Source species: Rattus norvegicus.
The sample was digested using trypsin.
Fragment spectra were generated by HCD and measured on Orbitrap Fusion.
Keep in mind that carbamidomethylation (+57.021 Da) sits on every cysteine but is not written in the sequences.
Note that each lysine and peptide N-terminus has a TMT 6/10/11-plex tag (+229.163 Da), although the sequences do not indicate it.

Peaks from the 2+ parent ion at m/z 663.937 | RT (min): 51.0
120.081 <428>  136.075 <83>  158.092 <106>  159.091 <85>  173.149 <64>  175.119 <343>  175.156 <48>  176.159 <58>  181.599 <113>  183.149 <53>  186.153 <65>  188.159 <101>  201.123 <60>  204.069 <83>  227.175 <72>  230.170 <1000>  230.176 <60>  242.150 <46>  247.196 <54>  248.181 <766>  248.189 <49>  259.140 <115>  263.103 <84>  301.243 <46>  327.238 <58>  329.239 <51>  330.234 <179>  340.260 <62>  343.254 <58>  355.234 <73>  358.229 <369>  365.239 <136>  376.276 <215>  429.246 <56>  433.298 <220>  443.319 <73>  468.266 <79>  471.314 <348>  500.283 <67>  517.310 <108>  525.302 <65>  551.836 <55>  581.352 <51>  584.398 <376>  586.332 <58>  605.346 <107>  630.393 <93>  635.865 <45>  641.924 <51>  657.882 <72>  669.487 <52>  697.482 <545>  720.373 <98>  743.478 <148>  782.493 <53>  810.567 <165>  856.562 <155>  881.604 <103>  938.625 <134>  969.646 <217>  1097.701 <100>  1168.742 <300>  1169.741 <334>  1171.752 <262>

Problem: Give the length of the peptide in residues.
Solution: 10 residues.

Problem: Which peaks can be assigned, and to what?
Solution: 230.170 = whole tag, 697.482 = b(4), 584.398 = b(3), 358.229 = b(1), 471.314 = b(2), 175.119 = y(1), 969.646 = y(9), 330.234 = a(1), 810.567 = b(5), 856.562 = y(8), 743.478 = y(7), 938.625 = b(7), 259.140 = y(2)-NH3, 517.310 = y(5), 158.092 = y(1)-NH3, 881.604 = b(6), 630.393 = y(6), 443.319 = a(2), 355.234 = LIAG internal, 500.283 = y(5)-NH3, 340.260 = LLL internal, 429.246 = y(4)-NH3, 669.487 = a(4), 242.150 = IAG internal

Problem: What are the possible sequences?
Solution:
1) QLLLIAGLTR [secure, 99%]

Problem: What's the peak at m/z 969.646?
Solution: That peak, m/z 969.646, is y(9): the last 9 residues (LLLIAGLTR), charge 1+.

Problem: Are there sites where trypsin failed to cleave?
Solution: No missed cleavages.

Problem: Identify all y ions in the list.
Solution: y1, y5, y6, y7, y8 and y9.